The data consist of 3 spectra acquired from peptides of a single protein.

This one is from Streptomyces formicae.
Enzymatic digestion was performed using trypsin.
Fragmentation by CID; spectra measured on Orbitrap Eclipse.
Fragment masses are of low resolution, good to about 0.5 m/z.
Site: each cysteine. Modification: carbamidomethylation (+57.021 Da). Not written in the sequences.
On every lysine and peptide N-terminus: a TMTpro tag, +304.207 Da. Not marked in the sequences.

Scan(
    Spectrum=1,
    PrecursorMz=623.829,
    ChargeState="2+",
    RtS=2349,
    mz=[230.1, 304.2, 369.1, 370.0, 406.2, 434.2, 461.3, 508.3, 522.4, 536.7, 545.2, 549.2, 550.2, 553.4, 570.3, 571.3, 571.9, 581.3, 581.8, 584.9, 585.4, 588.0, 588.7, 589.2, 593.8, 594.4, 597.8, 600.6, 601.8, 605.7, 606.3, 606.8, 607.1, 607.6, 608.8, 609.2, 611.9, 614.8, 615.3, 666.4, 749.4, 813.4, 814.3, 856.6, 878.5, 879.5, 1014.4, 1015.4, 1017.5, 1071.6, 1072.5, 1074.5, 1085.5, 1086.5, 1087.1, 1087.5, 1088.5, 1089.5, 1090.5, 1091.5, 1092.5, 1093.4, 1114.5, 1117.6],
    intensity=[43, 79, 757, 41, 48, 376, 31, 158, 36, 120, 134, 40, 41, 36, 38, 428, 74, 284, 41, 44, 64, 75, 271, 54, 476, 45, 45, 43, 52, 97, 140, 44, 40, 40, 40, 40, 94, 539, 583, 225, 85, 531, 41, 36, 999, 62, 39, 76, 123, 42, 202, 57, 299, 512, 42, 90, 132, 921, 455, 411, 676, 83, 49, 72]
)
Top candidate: EFPAEHGR
Assignment confidence: 0.99
Interpreted peaks: 369.1 (y3+), 370.0 (y3+ isotope), 406.2 (a1+), 434.2 (b1+), 508.3 (b6++), 536.7 (b7++), 553.4 (a2+), 581.3 (b2+), 614.8 (precursor-H2O++), 666.4 (y6+), 749.4 (b4+), 813.4 (y7+), 814.3 (y7+ isotope), 878.5 (b5+), 879.5 (b5+ isotope), 1015.4 (b6+), 1072.5 (b7+)

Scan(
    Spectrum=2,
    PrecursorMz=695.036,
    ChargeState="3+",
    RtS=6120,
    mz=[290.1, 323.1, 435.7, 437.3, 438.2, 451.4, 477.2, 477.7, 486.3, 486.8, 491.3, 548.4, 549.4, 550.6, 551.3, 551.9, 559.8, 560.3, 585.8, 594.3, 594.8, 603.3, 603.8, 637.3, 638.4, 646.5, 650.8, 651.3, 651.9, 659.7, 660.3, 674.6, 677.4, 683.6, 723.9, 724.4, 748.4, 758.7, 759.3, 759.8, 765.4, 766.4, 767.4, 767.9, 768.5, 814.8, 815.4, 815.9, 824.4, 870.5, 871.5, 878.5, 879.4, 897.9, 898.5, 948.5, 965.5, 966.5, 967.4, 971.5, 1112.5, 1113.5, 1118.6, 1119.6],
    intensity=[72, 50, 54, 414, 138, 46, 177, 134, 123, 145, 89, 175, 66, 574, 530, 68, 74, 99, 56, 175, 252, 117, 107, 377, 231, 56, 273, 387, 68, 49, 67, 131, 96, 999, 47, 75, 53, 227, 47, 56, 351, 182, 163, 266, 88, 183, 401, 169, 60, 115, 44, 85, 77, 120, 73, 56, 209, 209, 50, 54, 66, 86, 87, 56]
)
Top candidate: WGPPQTFSLQSLFDR
Assignment confidence: 0.99
Interpreted peaks: 290.1 (y2+), 437.3 (y3+), 438.2 (y3+ isotope), 486.3 (b6++), 491.3 (b1+), 548.4 (b2+), 549.4 (b2+ isotope), 560.3 (b7++), 603.3 (b8++), 637.3 (y5+), 723.9 (b10++), 748.4 (y6-NH3+), 765.4 (y6+), 766.4 (y6+ isotope), 870.5 (b5+), 871.5 (b5+ isotope), 878.5 (y7+), 897.9 (b13++), 965.5 (y8+), 971.5 (b6+), 1112.5 (y9+), 1118.6 (b7+), 1119.6 (b7+ isotope)

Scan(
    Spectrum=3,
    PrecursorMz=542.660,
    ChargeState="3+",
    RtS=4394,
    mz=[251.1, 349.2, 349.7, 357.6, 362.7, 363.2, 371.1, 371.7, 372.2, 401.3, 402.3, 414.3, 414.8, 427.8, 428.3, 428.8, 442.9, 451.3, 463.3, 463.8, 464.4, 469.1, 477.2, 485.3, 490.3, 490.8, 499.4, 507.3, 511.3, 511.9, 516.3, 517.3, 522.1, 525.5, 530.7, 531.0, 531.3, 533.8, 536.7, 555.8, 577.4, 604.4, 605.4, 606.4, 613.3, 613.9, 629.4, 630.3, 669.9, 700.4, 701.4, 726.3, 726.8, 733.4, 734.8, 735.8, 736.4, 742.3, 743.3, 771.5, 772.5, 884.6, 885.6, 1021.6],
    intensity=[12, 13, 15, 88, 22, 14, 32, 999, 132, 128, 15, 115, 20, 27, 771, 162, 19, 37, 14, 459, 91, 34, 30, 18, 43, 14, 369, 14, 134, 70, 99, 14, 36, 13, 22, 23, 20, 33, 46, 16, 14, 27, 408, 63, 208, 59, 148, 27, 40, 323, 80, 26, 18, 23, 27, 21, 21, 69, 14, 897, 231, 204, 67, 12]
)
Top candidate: TAQHLAAIDLLR
Assignment confidence: 0.99
Interpreted peaks: 371.7 (b4++), 401.3 (y3+), 402.3 (y3+ isotope), 428.3 (b5++), 463.8 (b6++), 477.2 (b2+), 490.3 (b7-H2O++), 499.4 (b7++), 511.3 (y9++), 516.3 (y4+), 517.3 (y4+ isotope), 604.4 (b9-H2O++), 605.4 (b3+), 606.4 (b3+ isotope), 613.3 (b9++), 629.4 (y5+), 630.3 (y5+ isotope), 669.9 (b10++), 700.4 (y6+), 701.4 (y6+ isotope), 742.3 (b4+), 743.3 (b4+ isotope), 771.5 (y7+), 772.5 (y7+ isotope), 884.6 (y8+), 885.6 (y8+ isotope), 1021.6 (y9+)

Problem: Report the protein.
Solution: Uncharacterized protein (KY5_0409c, A0A291Q1P1).

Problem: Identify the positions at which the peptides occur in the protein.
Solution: TAQHLAAIDLLR (3-14), EFPAEHGR (17-24), WGPPQTFSLQSLFDR (75-89).

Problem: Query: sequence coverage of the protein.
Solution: In residues: 35 of 156, or 22%.